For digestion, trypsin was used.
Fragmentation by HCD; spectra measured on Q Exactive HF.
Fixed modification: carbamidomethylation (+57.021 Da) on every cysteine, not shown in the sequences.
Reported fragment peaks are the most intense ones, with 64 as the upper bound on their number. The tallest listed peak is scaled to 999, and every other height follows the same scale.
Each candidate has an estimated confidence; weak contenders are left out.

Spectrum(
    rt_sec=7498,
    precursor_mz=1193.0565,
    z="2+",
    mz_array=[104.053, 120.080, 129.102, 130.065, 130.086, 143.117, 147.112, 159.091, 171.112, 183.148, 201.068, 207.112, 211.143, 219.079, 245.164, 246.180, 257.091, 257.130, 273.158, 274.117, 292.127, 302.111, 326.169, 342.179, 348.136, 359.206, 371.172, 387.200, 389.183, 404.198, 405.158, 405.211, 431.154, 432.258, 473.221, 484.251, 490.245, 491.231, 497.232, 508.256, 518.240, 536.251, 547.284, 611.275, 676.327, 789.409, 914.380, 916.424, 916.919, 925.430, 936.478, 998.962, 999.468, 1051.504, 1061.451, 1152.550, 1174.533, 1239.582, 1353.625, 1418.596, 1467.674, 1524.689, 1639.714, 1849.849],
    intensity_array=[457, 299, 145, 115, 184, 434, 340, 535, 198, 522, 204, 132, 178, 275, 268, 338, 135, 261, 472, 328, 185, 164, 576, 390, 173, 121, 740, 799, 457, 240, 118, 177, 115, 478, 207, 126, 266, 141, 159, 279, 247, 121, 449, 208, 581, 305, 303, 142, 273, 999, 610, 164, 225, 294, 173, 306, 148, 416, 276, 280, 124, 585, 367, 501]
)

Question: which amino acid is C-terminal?
Lysine (K).

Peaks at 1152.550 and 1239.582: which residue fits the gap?
The gap amounts to 87.032; the matching residue is serine (S) at residue mass 87.032.

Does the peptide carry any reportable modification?
No, none.

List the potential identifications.
1) GLMSFPLDGNNSTDFIEDWVK	99%

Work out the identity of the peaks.
M immonium = 104.053, F immonium = 120.080, y1-H2O = 129.102, y1-NH3 = 130.086, a2 = 143.117, y1 = 147.112, W immonium = 159.091, b2 = 171.112, internal-PL-CO = 183.148, internal-MS-H2O = 201.068, internal-PL = 211.143, internal-MS = 219.079, y2 = 246.180, internal-DW-CO = 274.117, internal-DW = 302.111, internal-PLD = 326.169, b4-H2O = 371.172, b4 = 389.183, internal-EDW = 431.154, y3 = 432.258, internal-PLDGN = 497.232, a5 = 508.256, b5-H2O = 518.240, b5 = 536.251, y4 = 547.284, internal-PLDGNN = 611.275, y5 = 676.327, y6 = 789.409, y16-H2O²⁺ = 916.424, y16-NH3²⁺ = 916.919, y16²⁺ = 925.430, y7 = 936.478, y17²⁺ = 998.962, y17²⁺ 13C = 999.468, y8 = 1051.504, y9 = 1152.550, y10 = 1239.582, y11 = 1353.625, y12 = 1467.674, y13 = 1524.689, y14 = 1639.714, y16 = 1849.849

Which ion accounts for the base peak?
The peak at m/z 925.430 is the ion y16²⁺, which here means the last 16 residues (PLDGNNSTDFIEDWVK), charge 2+.

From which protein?
Beta carbonic anhydrase 1, chloroplastic (BCA1, P27140, Arabidopsis thaliana), residues 235 to 255 (other genes whose proteins hold it: 8).

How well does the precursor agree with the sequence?
The expected m/z is 1193.0570, making the error -0.4 ppm.